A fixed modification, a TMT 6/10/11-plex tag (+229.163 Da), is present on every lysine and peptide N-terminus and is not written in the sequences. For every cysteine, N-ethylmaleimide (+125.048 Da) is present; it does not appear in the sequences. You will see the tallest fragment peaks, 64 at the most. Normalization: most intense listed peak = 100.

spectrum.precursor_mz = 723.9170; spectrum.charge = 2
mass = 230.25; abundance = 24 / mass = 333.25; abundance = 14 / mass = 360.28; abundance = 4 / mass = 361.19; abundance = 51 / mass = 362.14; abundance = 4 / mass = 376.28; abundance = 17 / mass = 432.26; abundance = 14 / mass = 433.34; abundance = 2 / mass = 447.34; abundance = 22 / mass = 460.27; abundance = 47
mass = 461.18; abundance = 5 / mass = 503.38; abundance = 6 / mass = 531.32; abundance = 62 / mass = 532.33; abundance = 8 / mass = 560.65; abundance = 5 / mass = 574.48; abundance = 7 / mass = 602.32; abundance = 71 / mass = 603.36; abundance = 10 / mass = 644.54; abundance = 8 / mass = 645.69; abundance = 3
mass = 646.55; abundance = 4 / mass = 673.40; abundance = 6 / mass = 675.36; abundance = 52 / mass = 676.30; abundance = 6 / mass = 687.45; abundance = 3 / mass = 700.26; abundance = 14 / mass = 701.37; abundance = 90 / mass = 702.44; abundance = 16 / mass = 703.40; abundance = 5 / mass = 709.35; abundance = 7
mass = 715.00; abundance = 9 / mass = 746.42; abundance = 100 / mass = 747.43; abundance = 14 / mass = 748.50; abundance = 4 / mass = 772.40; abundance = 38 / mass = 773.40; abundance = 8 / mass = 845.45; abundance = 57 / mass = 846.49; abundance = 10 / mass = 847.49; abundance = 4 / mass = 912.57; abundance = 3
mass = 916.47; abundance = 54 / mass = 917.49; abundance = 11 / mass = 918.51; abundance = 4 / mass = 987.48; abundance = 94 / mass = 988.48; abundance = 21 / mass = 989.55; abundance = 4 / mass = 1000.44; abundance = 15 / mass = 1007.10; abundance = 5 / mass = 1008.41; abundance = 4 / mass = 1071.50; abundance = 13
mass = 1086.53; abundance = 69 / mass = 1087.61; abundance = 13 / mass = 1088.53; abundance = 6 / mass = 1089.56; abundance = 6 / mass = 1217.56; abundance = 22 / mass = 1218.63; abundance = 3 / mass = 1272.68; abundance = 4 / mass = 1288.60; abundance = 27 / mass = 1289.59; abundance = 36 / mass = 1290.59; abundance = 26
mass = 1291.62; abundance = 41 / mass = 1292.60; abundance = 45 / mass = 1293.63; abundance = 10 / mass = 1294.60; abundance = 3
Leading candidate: MVAAVACAK, 99%
Share of listed intensity explained: 75%
Organism: Mus musculus
Measured neutral mass: 1445.819 Da
Annotated peaks: {"a1": 333.25, "b1": 361.19, "b1 M+1": 362.14, "y1": 376.28, "a2": 432.26, "y2": 447.34, "b2": 460.27, "b2 M+1": 461.18, "a3": 503.38, "b3": 531.32, "b3 M+1": 532.33, "b4": 602.32, "b4 M+1": 603.36, "a5": 673.40, "y3": 675.36, "y3 M+1": 676.30, "b5": 701.37, "b5 M+1": 702.44, "prec-H2O^2": 715.00, "y4": 746.42, "y4 M+1": 747.43, "b6": 772.40, "b6 M+1": 773.40, "y5": 845.45, "y5 M+1": 846.49, "y6": 916.47, "y6 M+1": 917.49, "y7": 987.48, "y7 M+1": 988.48, "b7": 1000.44, "b8": 1071.50, "y8": 1086.53, "y8 M+1": 1087.61}

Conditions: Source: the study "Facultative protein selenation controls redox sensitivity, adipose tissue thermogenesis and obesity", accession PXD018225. The sample material stems from Mus musculus. The peptides come from proteins digested with trypsin. Spectra were acquired by CID fragmentation; the instrument was LTQ Orbitrap Velos. Low-resolution MS/MS; allow 0.5 m/z on fragment masses.